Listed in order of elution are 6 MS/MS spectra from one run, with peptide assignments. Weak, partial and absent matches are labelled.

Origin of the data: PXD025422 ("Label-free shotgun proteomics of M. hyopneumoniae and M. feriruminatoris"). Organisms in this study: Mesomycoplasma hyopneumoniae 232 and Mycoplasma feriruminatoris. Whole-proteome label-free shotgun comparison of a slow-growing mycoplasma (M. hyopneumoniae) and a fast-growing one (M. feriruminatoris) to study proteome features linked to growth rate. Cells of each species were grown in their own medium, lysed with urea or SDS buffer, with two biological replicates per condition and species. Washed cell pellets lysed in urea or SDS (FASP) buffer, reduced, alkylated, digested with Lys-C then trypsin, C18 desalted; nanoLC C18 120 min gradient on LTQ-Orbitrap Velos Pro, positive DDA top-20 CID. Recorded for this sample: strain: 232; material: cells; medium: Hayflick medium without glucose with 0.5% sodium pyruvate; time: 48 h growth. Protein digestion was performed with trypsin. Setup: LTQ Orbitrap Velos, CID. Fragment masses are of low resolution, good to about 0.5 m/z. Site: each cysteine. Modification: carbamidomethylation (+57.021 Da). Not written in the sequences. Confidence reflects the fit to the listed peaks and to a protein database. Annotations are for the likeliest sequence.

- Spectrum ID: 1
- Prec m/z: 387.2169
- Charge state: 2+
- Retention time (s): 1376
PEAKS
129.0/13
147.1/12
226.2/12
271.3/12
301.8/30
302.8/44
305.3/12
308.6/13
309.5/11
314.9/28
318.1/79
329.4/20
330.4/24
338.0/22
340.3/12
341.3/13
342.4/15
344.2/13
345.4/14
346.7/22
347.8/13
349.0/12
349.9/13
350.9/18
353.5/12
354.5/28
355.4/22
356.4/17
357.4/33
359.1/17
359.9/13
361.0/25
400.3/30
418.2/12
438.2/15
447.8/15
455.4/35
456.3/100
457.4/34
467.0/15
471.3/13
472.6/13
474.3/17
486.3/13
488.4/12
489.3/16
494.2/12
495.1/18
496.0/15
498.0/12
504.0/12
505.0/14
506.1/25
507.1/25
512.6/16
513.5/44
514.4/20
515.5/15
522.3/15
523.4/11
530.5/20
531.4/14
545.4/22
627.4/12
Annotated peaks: none made
Interpretation: no peptide assigned

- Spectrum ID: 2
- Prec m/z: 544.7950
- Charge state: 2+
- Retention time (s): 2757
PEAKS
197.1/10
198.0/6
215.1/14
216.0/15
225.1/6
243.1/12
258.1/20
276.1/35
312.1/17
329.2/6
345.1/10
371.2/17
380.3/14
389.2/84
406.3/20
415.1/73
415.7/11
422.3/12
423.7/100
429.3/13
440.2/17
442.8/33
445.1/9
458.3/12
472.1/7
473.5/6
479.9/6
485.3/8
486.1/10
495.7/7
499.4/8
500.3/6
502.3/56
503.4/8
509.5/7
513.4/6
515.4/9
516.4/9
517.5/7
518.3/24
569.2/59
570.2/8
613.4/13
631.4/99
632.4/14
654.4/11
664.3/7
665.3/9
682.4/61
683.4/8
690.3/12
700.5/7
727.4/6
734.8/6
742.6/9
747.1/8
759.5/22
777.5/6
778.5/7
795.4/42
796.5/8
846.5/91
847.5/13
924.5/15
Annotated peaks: y2 at 276.1; y3 at 389.2; y4 at 502.3; y5 at 631.4; y6 at 759.5; y6 2+ at 380.3; y7 at 846.5; y7 2+ at 423.7; b2 at 243.1; b4 at 458.3; y2-H2O at 258.1; y4-NH3 at 485.3; y5-H2O at 613.4; b2-H2O at 225.1; b3-H2O at 312.1; b4-H2O at 440.2; b5-H2O at 569.2; b6-H2O at 682.4; b7-H2O at 795.4; b8-H2O at 924.5; a2 at 215.1; y3-H2O or y6-H2O 2+ at 371.2; y4 iso1 at 503.4; y5 iso1 at 632.4; y7 iso1 at 847.5
Interpretation: EISQEIIEK 0.99
Backbone bonds with an ion: 6 of 8
Protein match: Uncharacterized protein (mhp005, Q602E5)

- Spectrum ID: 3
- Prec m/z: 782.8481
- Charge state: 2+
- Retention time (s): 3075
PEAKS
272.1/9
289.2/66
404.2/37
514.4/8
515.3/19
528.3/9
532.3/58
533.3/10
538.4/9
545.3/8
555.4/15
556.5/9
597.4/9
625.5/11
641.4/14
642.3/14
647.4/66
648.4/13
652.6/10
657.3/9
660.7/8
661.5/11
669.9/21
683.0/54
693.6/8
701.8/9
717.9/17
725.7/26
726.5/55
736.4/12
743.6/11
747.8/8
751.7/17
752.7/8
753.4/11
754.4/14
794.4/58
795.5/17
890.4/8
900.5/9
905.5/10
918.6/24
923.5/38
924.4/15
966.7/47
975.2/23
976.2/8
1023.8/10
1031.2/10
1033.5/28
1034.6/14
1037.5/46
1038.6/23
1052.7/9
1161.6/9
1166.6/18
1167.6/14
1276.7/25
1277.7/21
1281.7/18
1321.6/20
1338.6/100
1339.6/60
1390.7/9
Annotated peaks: none made
Interpretation: no reliable match

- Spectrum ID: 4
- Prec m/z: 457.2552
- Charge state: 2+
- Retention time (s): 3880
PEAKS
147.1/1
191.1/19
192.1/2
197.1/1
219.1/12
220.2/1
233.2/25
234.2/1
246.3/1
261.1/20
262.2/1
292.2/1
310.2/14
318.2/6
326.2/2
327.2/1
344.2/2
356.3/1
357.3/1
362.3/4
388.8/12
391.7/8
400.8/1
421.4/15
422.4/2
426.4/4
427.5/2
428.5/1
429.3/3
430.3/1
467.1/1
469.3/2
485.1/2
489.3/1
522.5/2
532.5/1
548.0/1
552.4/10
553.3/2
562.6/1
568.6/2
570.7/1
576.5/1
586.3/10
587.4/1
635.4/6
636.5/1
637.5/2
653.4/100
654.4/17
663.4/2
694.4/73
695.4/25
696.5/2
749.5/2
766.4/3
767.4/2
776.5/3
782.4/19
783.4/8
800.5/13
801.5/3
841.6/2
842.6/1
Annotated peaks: y2 at 310.2; y4 at 552.4; y5 at 653.4; y6 at 800.5; b2 at 261.1; b3 at 362.3; b6 at 767.4; y5-H2O at 635.4; y5-H2O 2+ at 318.2; y6-H2O at 782.4; y6-H2O 2+ at 391.7; b5-H2O at 586.3; b6-H2O at 749.5; a2 at 233.2; y4 iso1 at 553.3; b5-H2O iso1 at 587.4; y5-H2O iso1 at 636.5; y5 iso1 at 654.4; y6 iso1 at 801.5
Interpretation: IFTIEYK 0.70

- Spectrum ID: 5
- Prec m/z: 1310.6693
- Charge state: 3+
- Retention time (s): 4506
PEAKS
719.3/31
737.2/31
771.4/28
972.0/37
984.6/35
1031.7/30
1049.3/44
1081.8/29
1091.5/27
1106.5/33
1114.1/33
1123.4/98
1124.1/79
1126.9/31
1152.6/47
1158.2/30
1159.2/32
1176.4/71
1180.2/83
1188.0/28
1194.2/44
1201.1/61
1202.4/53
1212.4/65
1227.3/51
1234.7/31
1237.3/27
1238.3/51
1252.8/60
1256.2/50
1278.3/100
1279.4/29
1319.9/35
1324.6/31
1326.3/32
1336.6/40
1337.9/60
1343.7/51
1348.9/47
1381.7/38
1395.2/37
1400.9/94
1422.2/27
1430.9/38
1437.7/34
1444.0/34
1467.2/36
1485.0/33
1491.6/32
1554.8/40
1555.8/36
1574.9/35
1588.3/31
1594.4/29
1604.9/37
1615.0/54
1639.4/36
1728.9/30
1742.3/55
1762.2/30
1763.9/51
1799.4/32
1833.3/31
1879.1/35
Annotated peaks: none made
Interpretation: unidentified

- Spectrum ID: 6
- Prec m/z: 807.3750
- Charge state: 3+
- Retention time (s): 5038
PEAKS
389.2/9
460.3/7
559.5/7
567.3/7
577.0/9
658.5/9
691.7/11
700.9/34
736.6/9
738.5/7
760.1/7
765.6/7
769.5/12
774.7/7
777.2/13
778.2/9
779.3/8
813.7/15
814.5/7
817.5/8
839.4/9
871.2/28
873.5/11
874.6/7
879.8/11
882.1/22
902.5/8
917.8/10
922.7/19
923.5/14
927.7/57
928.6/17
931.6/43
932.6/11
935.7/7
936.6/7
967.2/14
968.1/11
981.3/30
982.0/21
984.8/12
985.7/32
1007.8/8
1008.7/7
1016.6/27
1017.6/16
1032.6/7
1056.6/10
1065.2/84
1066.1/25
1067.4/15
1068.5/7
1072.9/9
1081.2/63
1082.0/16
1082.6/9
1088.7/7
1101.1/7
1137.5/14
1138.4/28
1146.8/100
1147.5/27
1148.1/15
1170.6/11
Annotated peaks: y3 at 389.2; y4 at 460.3; y5 at 559.5; y6 at 658.5; y8 at 902.5; y14 2+ at 813.7; y15 2+ at 871.2; y16 2+ at 927.7; y17 2+ at 984.8; y18 2+ at 1065.2; y19 2+ at 1146.8; b4 at 567.3; b12 2+ at 760.1; b13 2+ at 817.5; b14 2+ at 882.1; b15 2+ at 931.6; b16 2+ at 981.3; b17 2+ at 1016.6; b18 2+ at 1081.2; y7-H2O at 769.5; b19 2+ or y19-H2O 2+ at 1137.5
Interpretation: KYCDIDGMSRYEDEVVAELK 0.99
Backbone bonds with an ion: 13 of 19
Protein match: Endo-1,4-beta-glucanase (celM, Q601F0)